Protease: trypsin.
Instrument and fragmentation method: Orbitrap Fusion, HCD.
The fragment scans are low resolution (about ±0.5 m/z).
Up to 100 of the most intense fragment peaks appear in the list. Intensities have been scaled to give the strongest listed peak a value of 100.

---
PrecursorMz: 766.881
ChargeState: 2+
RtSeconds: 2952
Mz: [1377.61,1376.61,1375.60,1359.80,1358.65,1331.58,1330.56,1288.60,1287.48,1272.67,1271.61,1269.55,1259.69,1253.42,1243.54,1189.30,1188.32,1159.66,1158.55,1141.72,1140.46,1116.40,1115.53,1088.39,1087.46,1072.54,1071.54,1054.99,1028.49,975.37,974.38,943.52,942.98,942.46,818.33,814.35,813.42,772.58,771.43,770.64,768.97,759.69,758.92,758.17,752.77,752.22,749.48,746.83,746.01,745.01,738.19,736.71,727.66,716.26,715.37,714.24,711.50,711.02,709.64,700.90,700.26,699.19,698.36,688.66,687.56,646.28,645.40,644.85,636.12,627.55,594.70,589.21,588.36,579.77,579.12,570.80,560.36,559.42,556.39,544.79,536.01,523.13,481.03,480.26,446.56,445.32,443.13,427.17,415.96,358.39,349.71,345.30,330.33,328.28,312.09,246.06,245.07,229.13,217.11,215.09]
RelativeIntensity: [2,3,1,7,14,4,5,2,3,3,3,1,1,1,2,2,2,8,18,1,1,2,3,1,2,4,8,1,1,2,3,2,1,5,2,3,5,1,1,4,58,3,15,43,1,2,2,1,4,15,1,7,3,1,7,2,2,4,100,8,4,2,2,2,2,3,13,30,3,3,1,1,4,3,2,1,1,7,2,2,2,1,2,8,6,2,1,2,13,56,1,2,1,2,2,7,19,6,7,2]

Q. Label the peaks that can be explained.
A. 345.30: y3, 559.42: y5, 715.37: y6, 415.96: y7 2+, 480.26: y8 2+, 588.36: y10 2+, 644.85: y11 2+, 709.64: y12 2+, 245.07: b2, 818.33: b7, 974.38: b8, 1087.46: b9, 1287.48: b11, 1358.65: b12, 229.13: y2-NH3, 698.36: y6-NH3, 813.42: y7-NH3, 942.46: y8-NH3, 1071.54: y9-NH3, 1158.55: y10-NH3, 1271.61: y11-NH3, 556.39: b5-H2O, 217.11: a2, 358.39: y6 2+ or b3, 758.17: prec-H2O 2+, 560.36: y5 isotope, 716.26: y6 isotope, 814.35: y7-NH3 isotope, 975.37: b8 isotope, 1072.54: y9-NH3 isotope, 1088.39: b9 isotope, 1159.66: y10-NH3 isotope, 1359.80: b12 isotope

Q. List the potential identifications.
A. DELSEEDRLTVAR [0.99]

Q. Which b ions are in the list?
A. b2, b7, b8, b9, b11 and b12.